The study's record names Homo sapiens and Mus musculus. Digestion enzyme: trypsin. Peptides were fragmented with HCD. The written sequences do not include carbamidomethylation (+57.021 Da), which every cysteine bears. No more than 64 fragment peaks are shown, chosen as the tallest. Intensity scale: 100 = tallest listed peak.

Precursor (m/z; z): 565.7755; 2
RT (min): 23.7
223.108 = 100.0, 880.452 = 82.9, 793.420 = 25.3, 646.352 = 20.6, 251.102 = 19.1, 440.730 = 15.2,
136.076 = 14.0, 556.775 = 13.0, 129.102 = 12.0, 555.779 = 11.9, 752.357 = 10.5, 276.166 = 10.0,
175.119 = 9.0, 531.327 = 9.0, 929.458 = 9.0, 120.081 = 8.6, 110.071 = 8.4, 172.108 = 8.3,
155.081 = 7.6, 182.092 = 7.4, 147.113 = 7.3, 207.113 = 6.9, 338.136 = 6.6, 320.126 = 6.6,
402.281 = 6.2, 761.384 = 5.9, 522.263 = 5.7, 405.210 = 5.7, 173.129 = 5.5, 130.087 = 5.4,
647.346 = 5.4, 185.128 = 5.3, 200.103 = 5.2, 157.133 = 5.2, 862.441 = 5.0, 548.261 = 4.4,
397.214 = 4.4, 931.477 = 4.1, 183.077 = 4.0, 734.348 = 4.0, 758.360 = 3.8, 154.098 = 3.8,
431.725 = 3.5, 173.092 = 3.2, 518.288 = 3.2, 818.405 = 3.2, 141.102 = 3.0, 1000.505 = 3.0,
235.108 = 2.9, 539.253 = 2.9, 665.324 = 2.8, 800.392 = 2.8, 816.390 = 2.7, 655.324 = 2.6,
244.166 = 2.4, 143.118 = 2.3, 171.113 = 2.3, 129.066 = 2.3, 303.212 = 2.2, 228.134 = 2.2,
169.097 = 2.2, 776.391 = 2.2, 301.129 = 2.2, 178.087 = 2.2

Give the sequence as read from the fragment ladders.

The precursor, m/z 565.7755 with charge state 2+, has neutral mass 1129.536 Da.

Series: y; read from: C-terminus; start: water plus a proton (19.018):
y1 147.113: +128.095 = K
y2 303.212: +156.099 = R
y3 402.281: +99.069 = V
y4 531.327: +129.046 = E
y5 646.352: +115.025 = D
y6 793.420: +147.068 = F
y7 880.452: +87.032 = S
Gap between the last y ion and the whole peptide (MH+): 250.09 = maybe S + Y; order not shown

Starting from a proton (1.007), the b series reads from the N-terminus:
b2 251.102: +250.095 = maybe S + Y; order not shown
b3 338.136: +87.034 = S

Result: [250.095]SFDEVRK, incomplete where a mass is shown.

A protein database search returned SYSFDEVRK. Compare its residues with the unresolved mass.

250.095 Da is SY, whose residues add up to 250.095.
Total: 1129.540 Da calculated, 1129.536 Da from the precursor.

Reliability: 0.99
Fragment ions:
ion	m/z
a2	223.108
y7	880.452
y6	793.420
y5	646.352
b2	251.102
y7++	440.730
imm Y	136.076
precursor-H2O++	556.775
y1-H2O	129.102
y4	531.327
imm F	120.081
y1	147.113
internal SF-CO	207.113
b3	338.136
b3-H2O	320.126
y3	402.281
y8++	522.263
y1-NH3	130.087
y7-H2O	862.441
y6++	397.214
y7-H2O++	431.725
internal SF	235.108
y2	303.212
y6-NH3	776.391